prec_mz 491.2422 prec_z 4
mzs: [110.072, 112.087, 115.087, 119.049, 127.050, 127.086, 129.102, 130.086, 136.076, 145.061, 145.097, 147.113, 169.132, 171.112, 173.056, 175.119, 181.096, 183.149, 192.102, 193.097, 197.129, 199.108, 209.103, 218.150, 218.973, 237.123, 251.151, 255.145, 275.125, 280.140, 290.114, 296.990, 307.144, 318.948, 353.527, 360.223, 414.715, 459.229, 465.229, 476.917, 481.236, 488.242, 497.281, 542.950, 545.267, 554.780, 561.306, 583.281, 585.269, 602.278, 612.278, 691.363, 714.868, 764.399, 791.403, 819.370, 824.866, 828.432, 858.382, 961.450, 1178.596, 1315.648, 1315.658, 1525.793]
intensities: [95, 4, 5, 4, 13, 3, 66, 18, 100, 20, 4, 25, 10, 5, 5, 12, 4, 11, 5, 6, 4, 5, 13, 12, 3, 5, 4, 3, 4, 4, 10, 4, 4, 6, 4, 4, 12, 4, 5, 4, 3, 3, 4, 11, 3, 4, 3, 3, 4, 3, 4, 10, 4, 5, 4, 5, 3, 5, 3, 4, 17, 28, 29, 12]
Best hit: DGYTPLHAAAHHGHHAAAK
Assignment confidence: almost certain, 99%
Chemical formula: C86H124N30O24; Calculated mass: 1960.9405 Da; Precursor mass error: -0.4 ppm; Bonds covered: 13 of 18; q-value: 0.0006; Order not fixed by the main ion series: D1-G2, A8-H11, G13-H14
Labelled peaks: 136.076 (immonium Y); 110.072 (immonium H); 129.102 (y(1)-H2O); 1315.648 (y(13)); 147.113 (y(1)); 145.061 (a(2)); 130.086 (y(1)-NH3); 1178.596 (y(12)); 209.103 (internal-HA); 218.150 (y(2)); 414.715 (y(8)(2+)); 1525.793 (y(15)); 542.950 (y(16)(3+)); 691.363 (y(7)); 171.112 (internal-TP-CO); 199.108 (internal-TP); 828.432 (y(8)); 173.056 (b(2)); 251.151 (internal-LH); 275.125 (internal-HH); 145.097 (y(3)(2+)); 360.223 (y(4)); 714.868 (y(14)(2+)); 497.281 (y(5)); 181.096 (internal-TP-H2O); 476.917 (y(14)(3+)); 280.140 (internal-HAA)

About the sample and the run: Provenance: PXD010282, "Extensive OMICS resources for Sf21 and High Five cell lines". Species in the dataset: Spodoptera frugiperda and Trichoplusia ni. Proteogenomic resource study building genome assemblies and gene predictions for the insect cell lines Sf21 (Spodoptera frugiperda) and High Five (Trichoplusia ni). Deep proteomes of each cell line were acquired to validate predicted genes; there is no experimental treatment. Sample conditions: strain: Sf21; material: cells; extract: tryptic peptides, high pH reversed-phase prefractionated; method: MaxQuant Andromeda peak list, HCD FTMS. Digested with trypsin. Fragment m/z values are singly charged equivalents where a charge could be assigned, and as recorded otherwise.